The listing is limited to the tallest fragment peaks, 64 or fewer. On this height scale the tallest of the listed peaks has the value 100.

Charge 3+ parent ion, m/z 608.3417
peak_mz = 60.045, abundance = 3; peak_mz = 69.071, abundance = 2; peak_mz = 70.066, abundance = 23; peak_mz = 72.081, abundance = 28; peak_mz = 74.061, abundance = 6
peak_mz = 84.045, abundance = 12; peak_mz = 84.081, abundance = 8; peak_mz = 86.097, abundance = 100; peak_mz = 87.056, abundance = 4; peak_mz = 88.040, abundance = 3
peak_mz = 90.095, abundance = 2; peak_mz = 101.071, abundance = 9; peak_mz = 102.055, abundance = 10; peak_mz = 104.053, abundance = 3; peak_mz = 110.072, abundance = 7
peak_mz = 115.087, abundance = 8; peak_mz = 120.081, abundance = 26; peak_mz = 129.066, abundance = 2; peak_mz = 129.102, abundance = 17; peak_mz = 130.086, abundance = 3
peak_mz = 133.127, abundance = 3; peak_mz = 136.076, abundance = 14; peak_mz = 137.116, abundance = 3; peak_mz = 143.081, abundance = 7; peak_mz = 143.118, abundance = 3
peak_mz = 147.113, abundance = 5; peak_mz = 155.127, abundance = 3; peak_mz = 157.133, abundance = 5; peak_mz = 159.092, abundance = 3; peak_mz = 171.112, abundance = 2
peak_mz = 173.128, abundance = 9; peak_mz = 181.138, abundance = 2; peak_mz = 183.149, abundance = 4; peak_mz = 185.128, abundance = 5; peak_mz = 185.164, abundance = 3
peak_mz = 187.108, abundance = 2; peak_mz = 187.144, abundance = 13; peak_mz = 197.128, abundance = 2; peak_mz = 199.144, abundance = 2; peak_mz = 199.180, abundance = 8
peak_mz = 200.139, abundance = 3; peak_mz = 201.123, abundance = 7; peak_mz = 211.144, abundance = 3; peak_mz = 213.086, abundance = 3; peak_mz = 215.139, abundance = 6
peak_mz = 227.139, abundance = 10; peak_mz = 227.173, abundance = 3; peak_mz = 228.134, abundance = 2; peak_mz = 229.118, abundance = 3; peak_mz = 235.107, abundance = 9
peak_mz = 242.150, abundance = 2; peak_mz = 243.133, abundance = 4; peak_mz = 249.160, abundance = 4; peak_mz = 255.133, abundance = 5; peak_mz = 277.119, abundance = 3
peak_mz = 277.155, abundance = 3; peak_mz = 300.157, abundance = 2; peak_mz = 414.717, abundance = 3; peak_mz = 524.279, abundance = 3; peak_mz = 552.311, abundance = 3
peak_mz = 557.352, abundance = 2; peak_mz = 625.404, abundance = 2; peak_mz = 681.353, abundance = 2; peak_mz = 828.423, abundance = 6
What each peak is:
74.06 y1++
84.05 immonium E-H2O
84.08 immonium K-NH3
86.10 immonium L/I
87.06 immonium N
101.07 immonium Q
102.06 immonium E
115.09 a2
120.08 immonium F
129.10 y1-H2O
130.09 y1-NH3
136.08 immonium Y
143.08 b2
147.11 y1
414.72 y6++
552.31 y4
625.40 b6
681.35 y5
828.42 y6
Match: AALKQLQEIFENYKK (prob. 90%)
Elemental formula: C84H135N21O24; Theoretical neutral mass: 1821.9989 Da; Error: +2.4 ppm; Share of listed intensity explained: 52%; From protein: Nucleoprotein TPR (TPR, P12270); Observed mass: 1822.003 Da; Order not fixed by the main ion series: L3-L6, Q7-I9, N12-K14

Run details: Sampled organism(s): Homo sapiens. Conditions of this sample: strain: U2OS; material: cells; method: SILAC labelling, Q Exactive. The sample was digested using trypsin. Fragment ions were generated by HCD.